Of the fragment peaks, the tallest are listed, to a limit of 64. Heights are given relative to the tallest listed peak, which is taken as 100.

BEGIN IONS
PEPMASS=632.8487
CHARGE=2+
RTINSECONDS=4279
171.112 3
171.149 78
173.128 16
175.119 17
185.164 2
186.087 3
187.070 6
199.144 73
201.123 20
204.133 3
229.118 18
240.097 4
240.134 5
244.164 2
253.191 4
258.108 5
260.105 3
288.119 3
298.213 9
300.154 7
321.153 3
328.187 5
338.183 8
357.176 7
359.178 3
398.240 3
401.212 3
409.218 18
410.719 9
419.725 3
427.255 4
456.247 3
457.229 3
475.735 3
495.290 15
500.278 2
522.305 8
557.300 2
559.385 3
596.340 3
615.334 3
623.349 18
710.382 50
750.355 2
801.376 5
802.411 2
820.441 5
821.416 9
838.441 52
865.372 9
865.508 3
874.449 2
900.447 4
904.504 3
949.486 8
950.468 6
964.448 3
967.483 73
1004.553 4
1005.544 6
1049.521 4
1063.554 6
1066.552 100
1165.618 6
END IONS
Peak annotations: 1066.552 (y9); 171.149 (a2); 967.483 (y8); 199.144 (b2); 838.441 (y7); 710.382 (y6); 201.123 (internal VE-CO); 229.118 (internal VE); 409.218 (y3); 623.349 (y5); 175.119 (y1); 821.416 (y7-NH3); 298.213 (b3); 410.719 (y7-H2O++); 338.183 (y2); 522.305 (y4); 357.176 (internal VEQ); 1165.618 (y10); 258.108 (internal EQ); 328.187 (internal VVE); 427.255 (b4); 240.097 (internal EQ-H2O); 1049.521 (y9-NH3); 475.735 (y8-NH3++); 419.725 (y7++); 456.247 (internal VVEQ); 321.153 (y2-NH3)
Leading candidate: VVVEQSTIAYR
Probability: 99%
Modified residues: none
Backbone bonds with an ion: 10 of 10
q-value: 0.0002
Protein match: Large ribosomal subunit protein uL3 (rplC, O66431)
Measured neutral mass: 1263.683 Da
Termini: one end was not made by the enzyme
Stretches of unproven order: none

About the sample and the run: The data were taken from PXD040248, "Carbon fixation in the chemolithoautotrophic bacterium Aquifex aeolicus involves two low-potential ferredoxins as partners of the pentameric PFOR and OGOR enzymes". organism=Aquifex aeolicus. The sample: strain: VF5; material: cells; medium: SME mineral medium with thiosulfate under H2/CO2; time: late exponential phase; extract: total protein extract (5% SDS), S-Trap digestion. The digestion used trypsin. Mass spectrometer: Q Exactive. Fragmentation method: HCD.